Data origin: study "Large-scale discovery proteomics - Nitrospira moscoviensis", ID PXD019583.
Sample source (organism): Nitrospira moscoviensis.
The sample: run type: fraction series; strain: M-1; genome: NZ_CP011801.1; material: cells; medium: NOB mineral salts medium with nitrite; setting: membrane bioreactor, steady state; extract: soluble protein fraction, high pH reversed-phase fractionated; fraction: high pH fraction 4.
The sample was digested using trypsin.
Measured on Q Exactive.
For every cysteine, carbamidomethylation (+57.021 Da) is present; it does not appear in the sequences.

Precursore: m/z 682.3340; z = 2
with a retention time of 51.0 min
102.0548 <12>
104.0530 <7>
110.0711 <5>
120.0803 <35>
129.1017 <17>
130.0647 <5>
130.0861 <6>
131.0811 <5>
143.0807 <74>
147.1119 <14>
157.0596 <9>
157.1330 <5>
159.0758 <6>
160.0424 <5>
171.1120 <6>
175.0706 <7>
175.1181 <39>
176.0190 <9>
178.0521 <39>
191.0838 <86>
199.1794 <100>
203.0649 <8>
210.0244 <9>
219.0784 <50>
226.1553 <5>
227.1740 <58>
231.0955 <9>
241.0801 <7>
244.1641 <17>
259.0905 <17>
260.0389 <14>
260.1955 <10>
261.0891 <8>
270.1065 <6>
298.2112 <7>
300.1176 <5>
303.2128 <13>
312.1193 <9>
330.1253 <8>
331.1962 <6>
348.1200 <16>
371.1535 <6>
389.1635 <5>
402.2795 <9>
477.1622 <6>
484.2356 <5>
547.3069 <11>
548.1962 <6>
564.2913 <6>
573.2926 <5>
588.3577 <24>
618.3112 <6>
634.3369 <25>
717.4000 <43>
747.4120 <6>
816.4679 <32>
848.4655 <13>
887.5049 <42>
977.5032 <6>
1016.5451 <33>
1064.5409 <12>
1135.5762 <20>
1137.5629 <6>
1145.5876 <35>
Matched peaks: y1 +R 175.12, y2 +K 303.21, y3 +V 402.28, y4 +W 588.36, y5 +E 717.40, y6 +V 816.47, y7 +A 887.50, y8 +E 1016.55, y9 +E 1145.59, y9²⁺ 573.29, b2 +SM 219.08, b3 +E 348.12, b4 +E 477.16, b5 +A 548.20, y9-H2O²⁺ 564.29, a2 191.08, internal EEA-H2O 312.12, internal EEA 330.13, Imm-E 102.05, Imm-M 104.05
Call: SMEEAVEWVKR
Confidence: very high, 99%
Mods: none
Chemical formula: C59H94N16O19S
Precursor mass error: -4.9 ppm
Intensity explained: 42%
Cleavages seen: 9 of 10
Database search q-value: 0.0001
From protein: YCII-related domain-containing protein (NITMOv2_0432, A0A0K2G7D6)
Protein positions: 86-96
Likely also present: LLASETISGTELK (2+, m/z 681.38): y1 147.11, b2 227.17, y2 260.20, b3 298.21, y5 547.31, y6 634.34, y8 848.47, y9 977.50, y10 1064.54, y11 1135.58